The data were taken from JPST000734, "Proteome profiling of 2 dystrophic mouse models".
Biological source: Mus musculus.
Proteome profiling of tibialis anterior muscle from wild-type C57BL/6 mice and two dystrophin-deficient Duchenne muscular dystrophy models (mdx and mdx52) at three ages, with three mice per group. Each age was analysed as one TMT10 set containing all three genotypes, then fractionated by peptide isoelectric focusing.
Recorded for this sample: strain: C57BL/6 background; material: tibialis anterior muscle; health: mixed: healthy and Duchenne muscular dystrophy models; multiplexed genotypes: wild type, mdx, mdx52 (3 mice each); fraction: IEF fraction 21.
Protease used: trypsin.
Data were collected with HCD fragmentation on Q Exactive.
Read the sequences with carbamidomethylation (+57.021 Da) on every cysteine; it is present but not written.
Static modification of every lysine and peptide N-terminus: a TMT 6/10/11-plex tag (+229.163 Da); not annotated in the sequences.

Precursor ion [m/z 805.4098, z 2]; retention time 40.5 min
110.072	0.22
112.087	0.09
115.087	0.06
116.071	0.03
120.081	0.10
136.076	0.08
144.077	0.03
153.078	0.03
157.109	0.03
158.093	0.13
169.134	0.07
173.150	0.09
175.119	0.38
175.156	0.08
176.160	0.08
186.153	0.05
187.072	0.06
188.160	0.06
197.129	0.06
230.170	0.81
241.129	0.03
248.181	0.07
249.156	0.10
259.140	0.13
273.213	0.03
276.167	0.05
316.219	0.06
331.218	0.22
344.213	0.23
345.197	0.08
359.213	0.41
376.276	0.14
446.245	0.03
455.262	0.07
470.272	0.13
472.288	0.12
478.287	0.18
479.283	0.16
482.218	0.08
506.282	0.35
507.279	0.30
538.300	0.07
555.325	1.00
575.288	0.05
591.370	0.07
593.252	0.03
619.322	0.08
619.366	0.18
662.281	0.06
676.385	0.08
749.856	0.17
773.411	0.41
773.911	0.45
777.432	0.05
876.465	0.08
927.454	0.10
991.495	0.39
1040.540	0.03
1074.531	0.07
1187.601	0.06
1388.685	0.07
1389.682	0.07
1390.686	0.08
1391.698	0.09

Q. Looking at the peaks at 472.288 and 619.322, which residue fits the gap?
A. The spacing of 147.034 matches methionine (M) with oxidation, whose residue mass is 147.035.

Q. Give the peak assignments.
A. 175.12 is y_1 +R; 276.17 is y_2 +T; 472.29 is y_4 +PV; 619.32 is y_5 +M(ox); 359.21 is b_1 +E; 506.28 is b_2 +F; 619.37 is b_3 +L; 676.39 is b_4 +G; 876.47 is b_6 +EA; 991.50 is b_7 +D; 157.11 is y_1-H2O; 158.09 is y_1-NH3; 259.14 is y_2-NH3; 455.26 is y_4-NH3; 555.33 is y_5-CH4SO; 927.45 is y_9-CH4SO; 1040.54 is y_10-CH4SO; 1187.60 is y_11-CH4SO; 1074.53 is b_8-CH4SO; 331.22 is a_1; 478.29 is a_2; 591.37 is a_3; 773.41 is parent-CH4SO 2+; 112.09 is Imm-R-NH3; 120.08 is Imm-F; 230.17 is tag ion; 773.91 is parent-CH4SO 2+ isotope

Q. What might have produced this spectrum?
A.
* EFLGEADM(ox)PVTR (99%)

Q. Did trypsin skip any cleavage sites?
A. Missed sites: 0.